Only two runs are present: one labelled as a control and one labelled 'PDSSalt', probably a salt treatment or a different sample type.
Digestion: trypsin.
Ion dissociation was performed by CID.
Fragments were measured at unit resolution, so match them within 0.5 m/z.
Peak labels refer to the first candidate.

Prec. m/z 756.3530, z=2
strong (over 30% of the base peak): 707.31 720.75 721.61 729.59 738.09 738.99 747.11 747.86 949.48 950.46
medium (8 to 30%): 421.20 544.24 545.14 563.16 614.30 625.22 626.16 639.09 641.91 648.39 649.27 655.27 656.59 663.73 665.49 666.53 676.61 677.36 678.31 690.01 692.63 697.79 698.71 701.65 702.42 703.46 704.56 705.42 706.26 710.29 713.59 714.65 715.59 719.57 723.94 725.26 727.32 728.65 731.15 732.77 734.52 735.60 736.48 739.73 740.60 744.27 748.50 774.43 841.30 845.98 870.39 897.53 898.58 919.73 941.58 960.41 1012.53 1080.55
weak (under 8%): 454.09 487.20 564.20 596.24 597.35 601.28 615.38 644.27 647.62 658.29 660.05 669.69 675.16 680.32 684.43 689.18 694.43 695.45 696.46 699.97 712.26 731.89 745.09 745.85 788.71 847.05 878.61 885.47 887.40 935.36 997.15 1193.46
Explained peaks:
y6	625.22
y7	738.09
y9	949.48
y10	1080.55
y11	1193.46
b5	563.16
b7	774.43
b8	887.40
b5-H2O	545.14
b8-NH3	870.39
parent-H2O(2+)	747.11
b5 iso1	564.20
y9 iso1	950.46
Peptide: GC(+57.02)TLMPNIGYGSNK (98%)
Modifications: carbamidomethylation on C2
Matched intensity: 26%
Bonds covered: 5 of 13
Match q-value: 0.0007
Neutral mass: 1510.691 Da